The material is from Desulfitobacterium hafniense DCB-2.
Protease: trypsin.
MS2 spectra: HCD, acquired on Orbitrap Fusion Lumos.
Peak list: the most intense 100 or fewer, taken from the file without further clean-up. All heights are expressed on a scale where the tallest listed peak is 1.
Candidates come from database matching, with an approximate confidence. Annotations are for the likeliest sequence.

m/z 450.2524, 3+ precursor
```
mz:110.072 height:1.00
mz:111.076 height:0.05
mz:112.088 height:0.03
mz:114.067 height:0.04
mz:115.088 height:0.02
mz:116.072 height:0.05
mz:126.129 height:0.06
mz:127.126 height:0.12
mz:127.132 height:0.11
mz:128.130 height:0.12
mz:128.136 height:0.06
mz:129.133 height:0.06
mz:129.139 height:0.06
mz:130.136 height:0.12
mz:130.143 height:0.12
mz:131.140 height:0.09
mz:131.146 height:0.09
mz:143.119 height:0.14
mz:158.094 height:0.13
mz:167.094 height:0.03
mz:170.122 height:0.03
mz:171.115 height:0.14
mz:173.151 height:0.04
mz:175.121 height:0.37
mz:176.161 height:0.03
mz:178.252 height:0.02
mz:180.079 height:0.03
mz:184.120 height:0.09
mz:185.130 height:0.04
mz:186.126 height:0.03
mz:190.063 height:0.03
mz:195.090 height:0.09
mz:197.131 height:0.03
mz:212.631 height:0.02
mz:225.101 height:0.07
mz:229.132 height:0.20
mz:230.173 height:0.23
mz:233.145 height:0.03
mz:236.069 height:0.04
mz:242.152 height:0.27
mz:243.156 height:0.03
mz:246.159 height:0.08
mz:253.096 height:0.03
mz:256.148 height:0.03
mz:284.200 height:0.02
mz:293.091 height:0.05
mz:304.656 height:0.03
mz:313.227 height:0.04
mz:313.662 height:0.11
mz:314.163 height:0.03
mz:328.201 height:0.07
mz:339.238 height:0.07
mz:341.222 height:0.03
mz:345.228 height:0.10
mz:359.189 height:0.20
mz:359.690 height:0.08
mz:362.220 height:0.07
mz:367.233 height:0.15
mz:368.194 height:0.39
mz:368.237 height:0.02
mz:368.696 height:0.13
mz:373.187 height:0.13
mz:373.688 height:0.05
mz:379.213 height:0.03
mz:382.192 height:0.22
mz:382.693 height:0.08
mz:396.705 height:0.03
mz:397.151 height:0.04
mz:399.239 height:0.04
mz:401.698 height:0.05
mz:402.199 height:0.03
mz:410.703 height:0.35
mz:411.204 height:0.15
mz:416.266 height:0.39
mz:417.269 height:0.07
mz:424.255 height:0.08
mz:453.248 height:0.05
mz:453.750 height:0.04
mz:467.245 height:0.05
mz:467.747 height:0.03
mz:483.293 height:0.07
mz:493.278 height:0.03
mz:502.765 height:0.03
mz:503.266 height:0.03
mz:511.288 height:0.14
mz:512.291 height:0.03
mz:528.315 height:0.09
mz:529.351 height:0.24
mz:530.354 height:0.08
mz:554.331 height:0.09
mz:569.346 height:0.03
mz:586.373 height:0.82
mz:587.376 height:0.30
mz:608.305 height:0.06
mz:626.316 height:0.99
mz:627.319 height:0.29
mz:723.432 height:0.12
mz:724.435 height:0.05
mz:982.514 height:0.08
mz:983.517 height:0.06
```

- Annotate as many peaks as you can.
  175.121 [y1]; 246.159 [y2]; 345.228 [y3]; 416.266 [y4]; 529.351 [y5]; 586.373 [y6]; 723.432 [y7]; 362.220 [y7++]; 982.514 [y10]; 367.233 [b1]; 184.120 [b1++]; 424.255 [b2]; 212.631 [b2++]; 511.288 [b3]; 256.148 [b3++]; 626.316 [b4]; 313.662 [b4++]; 382.192 [b5++]; 410.703 [b6++]; 467.245 [b7++]; 502.765 [b8++]; 158.094 [y1-NH3]; 229.132 [y2-NH3]; 328.201 [y3-NH3]; 399.239 [y4-NH3]; 569.346 [y6-NH3]; 493.278 [b3-H2O]; 608.305 [b4-H2O]; 304.656 [b4-H2O++]; 373.187 [b5-H2O++]; 401.698 [b6-H2O++]; 339.238 [a1]; 483.293 [a3]; 143.119 [int GL-CO]; 167.094 [int HG-CO]; 171.115 [int GL]; 185.130 [int LA]; 195.090 [int HG]; 225.101 [int DH-CO]; 242.152 [int GLA]; 253.096 [int DH]; 284.200 [int LAV]; 341.222 [int GLAV]; 379.213 [int HGLA]; 397.151 [int GSDH]; 110.072 [Imm-H]; 112.088 [Imm-R-NH3]; 230.173 [intact tag]; 126.129 [tag reporter]; 127.126 [tag reporter]; 127.132 [tag reporter]; 128.130 [tag reporter]; 128.136 [tag reporter]; 129.133 [tag reporter]; 129.139 [tag reporter]; 130.136 [tag reporter]; 130.143 [tag reporter]; 131.140 [tag reporter]; 131.146 [tag reporter]; 111.076 [Imm-H 13C]; 243.156 [int GLA 13C]; 314.163 [b4++ 13C]; 368.237 [b1 13C]; 373.688 [b5-H2O++ 13C]; 382.693 [b5++ 13C]; 402.199 [b6-H2O++ 13C]; 411.204 [b6++ 13C]; 417.269 [y4 13C]; 467.747 [b7++ 13C]; 503.266 [b8++ 13C]; 512.291 [b3 13C]; 530.354 [y5 13C]; 587.376 [y6 13C]; 627.319 [b4 13C]; 724.435 [y7 13C]; 983.517 [y10 13C]

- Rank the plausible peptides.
  [TMT6plex]-HGSDHGLAVAR - 99%

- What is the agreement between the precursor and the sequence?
  The calculated value is m/z 450.2476, and the resulting error is +10.6 ppm.